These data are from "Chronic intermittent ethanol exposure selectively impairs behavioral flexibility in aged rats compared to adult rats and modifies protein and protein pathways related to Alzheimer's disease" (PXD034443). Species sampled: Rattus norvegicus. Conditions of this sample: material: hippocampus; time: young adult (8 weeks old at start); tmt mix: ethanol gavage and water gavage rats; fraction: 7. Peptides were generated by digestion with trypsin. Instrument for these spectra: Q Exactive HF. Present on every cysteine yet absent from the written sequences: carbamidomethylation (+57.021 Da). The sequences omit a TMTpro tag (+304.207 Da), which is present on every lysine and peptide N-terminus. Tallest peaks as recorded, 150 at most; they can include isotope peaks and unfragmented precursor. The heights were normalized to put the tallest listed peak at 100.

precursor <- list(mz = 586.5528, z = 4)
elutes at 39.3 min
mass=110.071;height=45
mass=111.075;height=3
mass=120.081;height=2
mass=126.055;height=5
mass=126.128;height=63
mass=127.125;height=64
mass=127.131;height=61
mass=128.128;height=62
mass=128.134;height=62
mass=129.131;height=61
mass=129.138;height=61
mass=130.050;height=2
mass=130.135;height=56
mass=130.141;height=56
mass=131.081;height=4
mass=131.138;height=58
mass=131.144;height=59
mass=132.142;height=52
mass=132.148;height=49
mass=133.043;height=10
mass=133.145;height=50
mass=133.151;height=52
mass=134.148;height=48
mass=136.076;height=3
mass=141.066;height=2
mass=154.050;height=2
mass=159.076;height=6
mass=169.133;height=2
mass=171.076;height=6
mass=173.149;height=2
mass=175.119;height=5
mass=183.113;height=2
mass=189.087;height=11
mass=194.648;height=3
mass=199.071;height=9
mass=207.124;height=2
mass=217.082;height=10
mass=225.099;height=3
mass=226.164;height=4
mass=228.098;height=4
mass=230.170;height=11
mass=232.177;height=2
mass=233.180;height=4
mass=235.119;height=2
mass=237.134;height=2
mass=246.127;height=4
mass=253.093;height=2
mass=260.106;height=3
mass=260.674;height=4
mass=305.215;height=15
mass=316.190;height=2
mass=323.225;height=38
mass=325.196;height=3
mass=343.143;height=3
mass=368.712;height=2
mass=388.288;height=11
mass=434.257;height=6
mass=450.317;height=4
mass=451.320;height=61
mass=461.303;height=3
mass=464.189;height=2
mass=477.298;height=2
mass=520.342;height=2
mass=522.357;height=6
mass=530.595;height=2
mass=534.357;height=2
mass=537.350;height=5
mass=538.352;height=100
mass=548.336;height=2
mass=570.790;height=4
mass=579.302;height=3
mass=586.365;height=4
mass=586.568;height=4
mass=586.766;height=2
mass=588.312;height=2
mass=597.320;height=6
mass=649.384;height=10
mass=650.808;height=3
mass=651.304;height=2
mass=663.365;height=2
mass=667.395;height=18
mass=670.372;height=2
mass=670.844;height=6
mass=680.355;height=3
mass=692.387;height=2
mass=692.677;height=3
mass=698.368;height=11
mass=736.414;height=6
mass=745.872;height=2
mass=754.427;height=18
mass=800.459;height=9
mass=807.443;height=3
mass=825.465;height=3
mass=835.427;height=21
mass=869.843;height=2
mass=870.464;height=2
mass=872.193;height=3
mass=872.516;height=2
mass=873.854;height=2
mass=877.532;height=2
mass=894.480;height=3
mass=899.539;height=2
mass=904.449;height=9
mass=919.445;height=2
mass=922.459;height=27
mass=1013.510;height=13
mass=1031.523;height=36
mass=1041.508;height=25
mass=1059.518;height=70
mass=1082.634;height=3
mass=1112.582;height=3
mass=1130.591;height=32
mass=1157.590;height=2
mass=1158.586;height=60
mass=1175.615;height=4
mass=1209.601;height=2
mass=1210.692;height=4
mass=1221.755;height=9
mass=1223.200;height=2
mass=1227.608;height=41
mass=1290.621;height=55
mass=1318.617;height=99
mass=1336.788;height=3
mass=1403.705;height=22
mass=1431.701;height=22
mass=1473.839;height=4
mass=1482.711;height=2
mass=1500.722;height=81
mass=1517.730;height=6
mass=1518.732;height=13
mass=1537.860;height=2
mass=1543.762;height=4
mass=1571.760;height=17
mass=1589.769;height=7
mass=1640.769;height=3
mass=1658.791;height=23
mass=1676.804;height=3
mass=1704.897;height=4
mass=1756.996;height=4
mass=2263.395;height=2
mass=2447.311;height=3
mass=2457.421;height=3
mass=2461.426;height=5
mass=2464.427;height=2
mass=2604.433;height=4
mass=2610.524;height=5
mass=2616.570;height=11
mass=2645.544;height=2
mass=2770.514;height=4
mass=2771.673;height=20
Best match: EYTHSHVCISASESK
ID confidence: 99%
Monoisotopic mass: 2342.1822 Da | Precursor error: -0.0 ppm | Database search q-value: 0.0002 | Protein's organism: Rattus norvegicus | Precursor neutral mass: 2342.182 Da | Residues the ladder does not order: none
What each peak is:
110.071 → imm H
111.075 → imm H isotope
126.128 → reporter
127.125 → reporter
127.131 → reporter
128.128 → reporter
128.134 → reporter
129.131 → reporter
129.138 → reporter
130.135 → reporter
130.141 → reporter
131.081 → int SA-CO
131.138 → reporter
131.144 → reporter
132.142 → reporter
132.148 → reporter
133.043 → imm C(cam)
133.145 → reporter
133.151 → reporter
134.148 → reporter
136.076 → imm Y
141.066 → int SA-H2O
159.076 → int SA
189.087 → int SE-CO
199.071 → int SE-H2O
217.082 → int SE
225.099 → int HS
226.164 → y1^2+
237.134 → int HV
260.106 → int VC
260.674 → y2-H2O^2+
305.215 → intact tag
325.196 → y3-H2O^2+
368.712 → y4-H2O^2+
434.257 → b1
451.320 → y1
520.342 → y2-H2O
530.595 → b11^3+
538.352 → y2
570.790 → b7-H2O^2+
597.320 → b2
649.384 → y3-H2O
650.808 → b8-H2O^2+
651.304 → b8-H2O^2+ isotope
667.395 → y3
670.372 → a3
680.355 → b3-H2O
698.368 → b3
736.414 → y4-H2O
754.427 → y4
825.465 → y5
835.427 → b4
894.480 → y6-H2O
904.449 → b5-H2O
922.459 → b5
1031.523 → a6
1041.508 → b6-H2O
1059.518 → b6
1130.591 → a7
1158.586 → b7
1290.621 → a8
1318.617 → b8
1403.705 → a9
1431.701 → b9
1500.722 → b10-H2O
1518.732 → b10
1571.760 → b11-H2O
1589.769 → b11
1658.791 → b12-H2O
1676.804 → b12